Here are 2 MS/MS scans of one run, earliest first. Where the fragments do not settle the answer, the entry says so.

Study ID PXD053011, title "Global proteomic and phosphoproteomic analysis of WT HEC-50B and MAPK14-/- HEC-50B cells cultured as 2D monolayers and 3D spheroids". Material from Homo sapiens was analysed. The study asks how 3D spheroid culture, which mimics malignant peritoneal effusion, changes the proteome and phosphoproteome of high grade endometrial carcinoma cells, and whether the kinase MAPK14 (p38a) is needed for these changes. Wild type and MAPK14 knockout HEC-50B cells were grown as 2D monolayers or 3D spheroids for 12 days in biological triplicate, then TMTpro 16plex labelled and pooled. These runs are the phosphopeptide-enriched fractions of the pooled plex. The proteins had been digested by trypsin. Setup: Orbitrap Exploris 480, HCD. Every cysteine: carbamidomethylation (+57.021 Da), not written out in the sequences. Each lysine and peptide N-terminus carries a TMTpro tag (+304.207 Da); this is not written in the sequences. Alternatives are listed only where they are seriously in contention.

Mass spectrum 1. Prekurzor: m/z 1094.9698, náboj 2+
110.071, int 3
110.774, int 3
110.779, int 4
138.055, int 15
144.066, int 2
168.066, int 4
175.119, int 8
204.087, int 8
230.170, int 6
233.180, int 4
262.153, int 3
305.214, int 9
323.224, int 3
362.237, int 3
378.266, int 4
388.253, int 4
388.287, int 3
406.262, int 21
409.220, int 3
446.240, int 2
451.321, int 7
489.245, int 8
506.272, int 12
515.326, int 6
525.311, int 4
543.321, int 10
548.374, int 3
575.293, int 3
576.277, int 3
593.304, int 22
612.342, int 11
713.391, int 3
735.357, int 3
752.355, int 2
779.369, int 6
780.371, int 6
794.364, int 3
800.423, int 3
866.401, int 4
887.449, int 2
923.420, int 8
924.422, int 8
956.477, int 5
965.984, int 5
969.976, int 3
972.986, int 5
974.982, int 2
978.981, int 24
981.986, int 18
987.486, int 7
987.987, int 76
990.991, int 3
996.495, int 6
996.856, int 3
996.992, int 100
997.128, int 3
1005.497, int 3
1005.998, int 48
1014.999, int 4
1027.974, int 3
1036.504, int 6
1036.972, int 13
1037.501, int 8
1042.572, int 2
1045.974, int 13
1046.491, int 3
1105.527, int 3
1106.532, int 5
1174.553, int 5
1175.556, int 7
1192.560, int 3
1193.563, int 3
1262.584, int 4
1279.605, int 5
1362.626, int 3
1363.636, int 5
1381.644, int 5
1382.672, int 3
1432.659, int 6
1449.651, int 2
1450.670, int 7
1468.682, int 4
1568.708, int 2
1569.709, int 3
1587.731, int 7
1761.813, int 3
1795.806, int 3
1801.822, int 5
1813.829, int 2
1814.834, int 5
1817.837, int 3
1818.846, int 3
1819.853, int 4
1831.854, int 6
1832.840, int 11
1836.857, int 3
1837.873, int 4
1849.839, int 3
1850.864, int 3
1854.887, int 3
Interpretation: THS[+79.9663]TSSS[+79.9663]LGSGESPFSR isolated at M+1 (prob. 80%); THST[+79.9663]SSS[+79.9663]LGSGESPFSR isolated at M+1 (prob. 10%)
The peaks do not settle the modification site.
Protein match: Protein NDRG3 (NDRG3, Q9UGV2)
Measured neutral mass: 2187.925 Da (M+1 peak)
Peak identities (first sequence): imm(H) 110.07; y1 175.12; y2 262.15; tag ion 305.21; a1 378.27; b1 406.26; y3 409.22; y4-NH3 489.25; y4 506.27; a2 515.33; b2-H2O 525.31; b2 543.32; y5-H2O 575.29; y5-NH3 576.28; y5 593.30; b3-H3PO4 612.34; b4-H3PO4 713.39; y7 779.37; y7 iso1 780.37; b5-H3PO4 800.42; y8 866.40; b6-H3PO4 887.45; y9 923.42; y9 iso1 924.42; y10 1036.50; y10 iso1 1037.50; y11-H3PO4 1105.53; y11-H3PO4 iso1 1106.53; y12-H3PO4 1192.56; y12-H3PO4 iso1 1193.56

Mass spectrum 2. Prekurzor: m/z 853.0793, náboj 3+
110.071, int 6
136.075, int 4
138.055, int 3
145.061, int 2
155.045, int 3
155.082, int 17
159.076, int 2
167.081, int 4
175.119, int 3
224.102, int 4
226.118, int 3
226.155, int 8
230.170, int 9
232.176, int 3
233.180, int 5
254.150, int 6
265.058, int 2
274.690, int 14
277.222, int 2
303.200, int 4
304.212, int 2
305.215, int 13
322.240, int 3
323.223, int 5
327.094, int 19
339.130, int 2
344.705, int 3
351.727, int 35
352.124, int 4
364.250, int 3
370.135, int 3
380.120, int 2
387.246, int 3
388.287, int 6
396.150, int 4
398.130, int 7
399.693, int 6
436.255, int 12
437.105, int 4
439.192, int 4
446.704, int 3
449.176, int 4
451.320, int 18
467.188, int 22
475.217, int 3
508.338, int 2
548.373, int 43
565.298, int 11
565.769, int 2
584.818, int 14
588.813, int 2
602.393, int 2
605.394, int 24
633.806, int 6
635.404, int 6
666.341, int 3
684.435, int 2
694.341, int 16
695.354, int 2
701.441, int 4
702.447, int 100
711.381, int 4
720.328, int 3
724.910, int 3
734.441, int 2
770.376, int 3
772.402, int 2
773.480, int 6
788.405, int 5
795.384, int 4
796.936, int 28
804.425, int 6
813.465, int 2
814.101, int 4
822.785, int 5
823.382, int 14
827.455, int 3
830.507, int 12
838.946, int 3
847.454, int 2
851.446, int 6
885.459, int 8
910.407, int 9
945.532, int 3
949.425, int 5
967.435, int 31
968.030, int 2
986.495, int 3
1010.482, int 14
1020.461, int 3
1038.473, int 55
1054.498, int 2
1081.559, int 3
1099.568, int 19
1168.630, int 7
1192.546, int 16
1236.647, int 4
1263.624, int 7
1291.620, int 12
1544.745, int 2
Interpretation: MEEESGAPGVPS[+79.9663]GN[+0.9840]GAPGPK (prob. 90%)
Theoretical neutral mass: 2556.2064 Da
Matched intensity: 64%
Protein match: Heterogeneous nuclear ribonucleoprotein M (HNRNPM, P52272)
Measured neutral mass: 2556.216 Da
Stretches of unproven order: P8-G9, P11-G13
Peak identities: int SG 145.06; int PG 155.08; int GAP 226.12; int PGV 254.15; int PS[+79.9663] 265.06; y2²⁺ 274.69; y3²⁺ 303.20; tag ion 305.22; y4²⁺ 351.73; y5²⁺ 387.25; b1 436.26; int PS[+79.9663]GN[+0.9840] 437.11; y1 451.32; y2 548.37; b2 565.30; y10-H3PO4²⁺ 584.82; y3 605.39; y10²⁺ 633.81; a3 666.34; y4-H2O 684.44; b3 694.34; y4 702.45; y5 773.48; a4 795.38; b4 823.38; y6 830.51; b5 910.41; y7 945.53; b6-H2O 949.43; b6 967.44; a7 1010.48; b7-H2O 1020.46; b7 1038.47; y10-H3PO4 1168.63; b9 1192.55; a10 1263.62; b10 1291.62